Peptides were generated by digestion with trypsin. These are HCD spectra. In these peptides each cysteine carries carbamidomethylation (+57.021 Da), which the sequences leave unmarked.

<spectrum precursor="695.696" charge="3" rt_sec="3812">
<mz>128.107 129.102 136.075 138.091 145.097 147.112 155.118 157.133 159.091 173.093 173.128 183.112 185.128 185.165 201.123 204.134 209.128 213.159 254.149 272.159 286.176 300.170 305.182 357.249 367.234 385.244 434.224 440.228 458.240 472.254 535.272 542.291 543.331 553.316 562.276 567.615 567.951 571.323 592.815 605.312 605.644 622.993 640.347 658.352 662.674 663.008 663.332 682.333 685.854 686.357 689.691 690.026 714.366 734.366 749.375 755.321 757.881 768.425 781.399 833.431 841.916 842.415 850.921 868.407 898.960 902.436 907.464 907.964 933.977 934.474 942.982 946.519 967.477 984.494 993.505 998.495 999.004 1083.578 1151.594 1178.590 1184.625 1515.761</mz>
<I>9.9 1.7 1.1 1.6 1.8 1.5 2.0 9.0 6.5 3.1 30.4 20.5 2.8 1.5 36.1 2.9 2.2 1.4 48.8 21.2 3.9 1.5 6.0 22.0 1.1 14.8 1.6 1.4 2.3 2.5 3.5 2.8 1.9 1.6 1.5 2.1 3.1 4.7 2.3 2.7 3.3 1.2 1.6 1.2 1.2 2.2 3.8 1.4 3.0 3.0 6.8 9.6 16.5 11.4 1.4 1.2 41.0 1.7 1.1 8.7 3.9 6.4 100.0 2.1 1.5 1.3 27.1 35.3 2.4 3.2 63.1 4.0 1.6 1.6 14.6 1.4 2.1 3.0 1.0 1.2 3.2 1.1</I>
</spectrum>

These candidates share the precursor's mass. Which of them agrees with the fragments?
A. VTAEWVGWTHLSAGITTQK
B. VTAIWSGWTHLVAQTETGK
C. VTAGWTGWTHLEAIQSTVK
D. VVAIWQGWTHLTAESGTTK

Result: B, VTAIWSGWTHLVAQTETGK.

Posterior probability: 0.99
Ions assigned:
129.10 y1-H2O
145.10 internal TA-CO
147.11 y1
157.13 internal AI-CO
159.09 imm. W
173.09 internal TA
173.13 a2
183.11 b2-H2O
185.13 internal AI
185.17 internal LV-CO
201.12 b2
204.13 y2
213.16 internal LV
254.15 b3-H2O
272.16 b3
286.18 internal TAI
300.17 internal IW
305.18 y3
357.25 a4
367.23 b4-H2O
385.24 b4
434.22 y4
458.24 internal AIWS
472.25 internal TAIW
535.27 y5
542.29 y10²⁺
543.33 a5
553.32 b5-H2O
571.32 b5
592.82 y11²⁺
605.31 y16³⁺
605.64 y16³⁺ isotope
640.35 b6-H2O
658.35 b6
662.67 y18³⁺
663.01 y18³⁺ isotope
663.33 y6
685.85 y12²⁺
686.36 y12²⁺ isotope
689.69 parent-H2O³⁺
690.03 parent-NH3³⁺
714.37 y13²⁺
734.37 y7
749.38 y14-NH3²⁺
757.88 y14²⁺
833.43 y8
841.92 y15-H2O²⁺
842.42 y15-NH3²⁺
850.92 y15²⁺
907.46 y16²⁺
907.96 y16²⁺ isotope
933.98 y17-H2O²⁺
934.47 y17-NH3²⁺
942.98 y17²⁺
946.52 y9
984.49 b9-H2O
993.51 y18²⁺
1083.58 y10
1184.63 y11